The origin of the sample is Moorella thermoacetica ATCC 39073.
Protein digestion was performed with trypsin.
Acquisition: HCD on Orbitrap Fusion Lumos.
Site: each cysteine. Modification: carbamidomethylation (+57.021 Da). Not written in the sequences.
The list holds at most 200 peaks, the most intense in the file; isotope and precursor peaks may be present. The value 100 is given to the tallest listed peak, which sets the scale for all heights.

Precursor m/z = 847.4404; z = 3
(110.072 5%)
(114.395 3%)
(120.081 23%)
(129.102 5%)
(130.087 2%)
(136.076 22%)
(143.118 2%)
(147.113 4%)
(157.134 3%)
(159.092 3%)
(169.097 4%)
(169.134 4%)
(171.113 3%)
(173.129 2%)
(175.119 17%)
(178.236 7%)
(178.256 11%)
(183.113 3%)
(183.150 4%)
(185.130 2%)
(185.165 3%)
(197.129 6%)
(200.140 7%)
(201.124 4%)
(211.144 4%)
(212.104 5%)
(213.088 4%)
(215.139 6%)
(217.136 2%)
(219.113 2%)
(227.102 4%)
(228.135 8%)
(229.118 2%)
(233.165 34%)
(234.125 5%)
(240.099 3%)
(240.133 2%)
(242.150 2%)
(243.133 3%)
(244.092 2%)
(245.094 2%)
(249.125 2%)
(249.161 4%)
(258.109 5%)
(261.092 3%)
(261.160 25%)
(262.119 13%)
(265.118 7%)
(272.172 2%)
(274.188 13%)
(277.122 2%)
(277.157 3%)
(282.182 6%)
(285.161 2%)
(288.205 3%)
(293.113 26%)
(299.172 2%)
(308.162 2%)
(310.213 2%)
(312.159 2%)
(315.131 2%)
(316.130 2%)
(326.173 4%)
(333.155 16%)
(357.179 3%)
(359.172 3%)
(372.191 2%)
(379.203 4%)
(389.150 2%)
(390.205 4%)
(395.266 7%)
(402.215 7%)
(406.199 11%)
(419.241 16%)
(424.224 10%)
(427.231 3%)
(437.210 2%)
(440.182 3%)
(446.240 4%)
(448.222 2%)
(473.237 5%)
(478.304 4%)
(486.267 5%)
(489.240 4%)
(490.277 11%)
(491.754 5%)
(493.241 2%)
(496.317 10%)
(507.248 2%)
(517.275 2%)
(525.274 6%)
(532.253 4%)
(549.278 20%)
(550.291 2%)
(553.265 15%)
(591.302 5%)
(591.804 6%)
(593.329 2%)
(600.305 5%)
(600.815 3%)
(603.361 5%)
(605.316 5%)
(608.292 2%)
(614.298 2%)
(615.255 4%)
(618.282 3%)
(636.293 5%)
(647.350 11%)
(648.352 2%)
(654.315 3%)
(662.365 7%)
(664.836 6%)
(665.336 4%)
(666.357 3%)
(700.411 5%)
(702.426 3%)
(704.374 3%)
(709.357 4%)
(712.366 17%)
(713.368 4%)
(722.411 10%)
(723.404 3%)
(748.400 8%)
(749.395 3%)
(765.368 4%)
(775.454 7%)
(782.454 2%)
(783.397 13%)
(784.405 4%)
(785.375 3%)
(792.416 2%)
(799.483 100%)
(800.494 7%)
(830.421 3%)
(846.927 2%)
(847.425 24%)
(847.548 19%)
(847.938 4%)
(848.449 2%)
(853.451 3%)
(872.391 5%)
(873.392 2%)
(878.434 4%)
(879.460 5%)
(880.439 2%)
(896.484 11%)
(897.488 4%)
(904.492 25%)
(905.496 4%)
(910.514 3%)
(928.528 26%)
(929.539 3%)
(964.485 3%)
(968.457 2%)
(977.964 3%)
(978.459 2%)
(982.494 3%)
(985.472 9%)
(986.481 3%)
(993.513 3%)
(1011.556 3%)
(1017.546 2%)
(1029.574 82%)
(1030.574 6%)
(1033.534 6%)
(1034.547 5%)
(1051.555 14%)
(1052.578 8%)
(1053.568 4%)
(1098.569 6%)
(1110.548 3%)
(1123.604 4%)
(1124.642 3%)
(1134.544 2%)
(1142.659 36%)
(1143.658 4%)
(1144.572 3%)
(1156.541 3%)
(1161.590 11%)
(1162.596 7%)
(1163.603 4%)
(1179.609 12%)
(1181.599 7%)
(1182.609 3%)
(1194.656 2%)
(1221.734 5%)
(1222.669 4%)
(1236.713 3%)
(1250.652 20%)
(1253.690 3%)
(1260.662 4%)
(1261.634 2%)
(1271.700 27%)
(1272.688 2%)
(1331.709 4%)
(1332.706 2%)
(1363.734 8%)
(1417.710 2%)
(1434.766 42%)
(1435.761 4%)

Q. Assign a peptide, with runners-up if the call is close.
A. HFTVESNGLLTFAAGVLAPEPDVR (very strong)

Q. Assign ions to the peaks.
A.
120.081 → immonium F
175.119 → y1+
712.366 → y6+
274.188 → y2+
783.397 → y7+
896.484 → y8+
985.472 → b9+
1052.578 → y10+
662.365 → y13-H2O++
1181.599 → b11-H2O+
1098.569 → b10+
664.836 → b12-H2O++
591.804 → b11-NH3++
600.305 → b11++
110.072 → immonium H
591.302 → b11-H2O++
234.125 → b4-H2O++
872.391 → b8+
486.267 → y4+
879.460 → b17++
713.368 → y6+ M+1
1123.604 → y11+
665.336 → b12-H2O++ M+1
784.405 → y7+ M+1
897.488 → y8+ M+1
709.357 → b13++
986.481 → b9+ M+1
1182.609 → b11-H2O+ M+1
243.133 → b4++
493.241 → b9++
873.392 → b8+ M+1
1417.710 → b13+
614.298 → b5+
308.162 → y5++
1194.656 → y12+
372.191 → y3-NH3+
968.457 → b9-NH3+